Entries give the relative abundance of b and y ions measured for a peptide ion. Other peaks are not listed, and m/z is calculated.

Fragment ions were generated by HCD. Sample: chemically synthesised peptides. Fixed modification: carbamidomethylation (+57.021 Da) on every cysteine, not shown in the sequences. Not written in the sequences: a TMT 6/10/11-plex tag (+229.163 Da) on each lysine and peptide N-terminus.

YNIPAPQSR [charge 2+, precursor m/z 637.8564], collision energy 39
175.119 (Intensität 32) "y(1)+"
244.135 (Intensität 1) "y(4)++"
262.151 (Intensität 7) "y(2)+"
393.234 (Intensität 37) "b(1)+"
487.262 (Intensität 19) "y(4)+"
507.276 (Intensität 94) "b(2)+"
558.299 (Intensität 5) "y(5)+"
620.361 (Intensität 79) "b(3)+"
655.352 (Intensität 100) "y(6)+"
717.413 (Intensität 8) "b(4)+"
768.436 (Intensität 15) "y(7)+"
788.450 (Intensität 57) "b(5)+"
882.479 (Intensität 30) "y(8)+"
1013.562 (Intensität 3) "b(7)+"

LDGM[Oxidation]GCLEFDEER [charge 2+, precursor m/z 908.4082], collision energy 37
175.119 (Intensität 69) "y(1)+"
304.162 (Intensität 63) "y(2)+"
343.254 (Intensität 37) "b(1)+"
433.204 (Intensität 100) "y(3)+"
458.281 (Intensität 97) "b(2)+"
515.303 (Intensität 17) "b(3)+"
548.231 (Intensität 11) "y(4)+"
662.338 (Intensität 3) "b(4)+"
695.299 (Intensität 31) "y(5)+"
719.360 (Intensität 6) "b(5)+"
824.342 (Intensität 9) "y(6)+"
879.390 (Intensität 11) "b(6)+"
937.426 (Intensität 11) "y(7)+"
992.474 (Intensität 3) "b(7)+"
1097.457 (Intensität 6) "y(8)+"
1121.517 (Intensität 3) "b(8)+"
1154.478 (Intensität 31) "y(9)+"

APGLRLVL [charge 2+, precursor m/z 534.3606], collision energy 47
132.102 (Intensität 7) "y(1)+"
231.170 (Intensität 20) "y(2)+"
301.207 (Intensität 100) "b(1)+"
362.737 (Intensität 57) "b(5)++"
398.260 (Intensität 10) "b(2)+"
419.279 (Intensität 5) "b(6)++"
455.282 (Intensität 90) "b(3)+"
468.813 (Intensität 2) "b(7)++"
500.355 (Intensität 6) "y(4)+"
568.366 (Intensität 31) "b(4)+"
613.440 (Intensität 3) "y(5)+"
670.461 (Intensität 5) "y(6)+"
767.514 (Intensität 29) "y(7)+"

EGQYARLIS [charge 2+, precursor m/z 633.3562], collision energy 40
219.134 (Intensität 6) "y(2)+"
332.218 (Intensität 2) "y(3)+"
359.213 (Intensität 25) "b(1)+"
416.234 (Intensität 10) "b(2)+"
454.253 (Intensität 6) "y(8)++"
467.751 (Intensität 100) "b(6)++"
488.319 (Intensität 3) "y(4)+"
524.293 (Intensität 34) "b(7)++"
544.293 (Intensität 62) "b(3)+"
559.356 (Intensität 6) "y(5)+"
580.835 (Intensität 18) "b(8)++"
707.356 (Intensität 47) "b(4)+"
722.420 (Intensität 6) "y(6)+"
778.393 (Intensität 26) "b(5)+"
850.478 (Intensität 5) "y(7)+"
907.500 (Intensität 35) "y(8)+"
1047.578 (Intensität 4) "b(7)+"

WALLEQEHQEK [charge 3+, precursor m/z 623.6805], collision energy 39
376.276 (Intensität 100) "y(1)+"
385.722 (Intensität 47) "y(4)++"
416.250 (Intensität 26) "b(1)+"
487.287 (Intensität 55) "b(2)+"
505.318 (Intensität 78) "y(2)+"
578.793 (Intensität 8) "y(7)++"
600.371 (Intensität 90) "b(3)+"
618.832 (Intensität 23) "b(8)++"
633.377 (Intensität 97) "y(3)+"
682.862 (Intensität 13) "b(9)++"
713.455 (Intensität 62) "b(4)+"
770.436 (Intensität 43) "y(4)+"
842.497 (Intensität 54) "b(5)+"
899.478 (Intensität 12) "y(5)+"
970.556 (Intensität 31) "b(6)+"
1099.599 (Intensität 39) "b(7)+"

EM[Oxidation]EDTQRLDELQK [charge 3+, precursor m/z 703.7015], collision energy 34
359.213 (Intensität 13) "b(1)+"
376.276 (Intensität 24) "y(1)+"
504.334 (Intensität 21) "y(2)+"
506.248 (Intensität 3) "b(2)+"
565.840 (Intensität 3) "y(7)++"
568.266 (Intensität 6) "b(7)++"
617.418 (Intensität 23) "y(3)+"
624.808 (Intensität 1) "b(8)++"
629.869 (Intensität 7) "y(8)++"
635.291 (Intensität 4) "b(3)+"
680.393 (Intensität 100) "y(9)++"
737.907 (Intensität 14) "y(10)++"
746.461 (Intensität 40) "y(4)+"
746.843 (Intensität 5) "b(10)++"
750.318 (Intensität 19) "b(4)+"
802.428 (Intensität 9) "y(11)++"
851.365 (Intensität 3) "b(5)+"
861.488 (Intensität 14) "y(5)+"
867.414 (Intensität 3) "b(12)++"
875.946 (Intensität 3) "y(12)++"
974.572 (Intensität 11) "y(6)+"
979.424 (Intensität 1) "b(6)+"